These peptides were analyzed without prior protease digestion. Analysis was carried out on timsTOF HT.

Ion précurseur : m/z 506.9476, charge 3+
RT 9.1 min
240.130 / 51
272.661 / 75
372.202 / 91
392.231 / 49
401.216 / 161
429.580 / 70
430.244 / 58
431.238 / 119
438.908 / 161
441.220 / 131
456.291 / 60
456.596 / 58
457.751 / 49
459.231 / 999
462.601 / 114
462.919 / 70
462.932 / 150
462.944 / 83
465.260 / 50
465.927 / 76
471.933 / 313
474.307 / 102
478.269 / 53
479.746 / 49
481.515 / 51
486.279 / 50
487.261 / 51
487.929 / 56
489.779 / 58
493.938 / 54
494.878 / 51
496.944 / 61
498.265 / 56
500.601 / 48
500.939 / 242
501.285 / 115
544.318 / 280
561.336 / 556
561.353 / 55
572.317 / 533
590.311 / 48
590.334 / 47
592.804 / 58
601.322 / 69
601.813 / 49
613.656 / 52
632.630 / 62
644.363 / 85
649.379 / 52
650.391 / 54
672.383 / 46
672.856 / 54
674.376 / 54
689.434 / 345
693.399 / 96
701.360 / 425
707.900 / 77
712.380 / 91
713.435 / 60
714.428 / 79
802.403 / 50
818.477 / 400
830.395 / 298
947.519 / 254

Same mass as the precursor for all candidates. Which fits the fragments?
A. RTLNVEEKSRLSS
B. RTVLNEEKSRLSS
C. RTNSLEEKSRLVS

Answer: C
Matched b and y ion counts: 0 for A, 0 for B and 12 for C.

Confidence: very strong, 99%
Peaks accounted for:
- 459.231: b4
- 561.336: y5
- 572.317: b5
- 701.360: b6
- 818.477: y7
- 689.434: y6
- 830.395: b7
- 544.318: y5-NH3
- 947.519: y8
- 500.939: p-H2O+++
- 441.220: b4-H2O
- 431.238: a4
- 474.307: y4
- 372.202: b3
- 272.661: y5-NH3++
- 601.322: b10++
- 456.291: y4-H2O
- 592.804: b10-NH3++
- 672.856: y12-H2O++
- 465.260: y8-H2O++
- 802.403: a7
- 479.746: b8++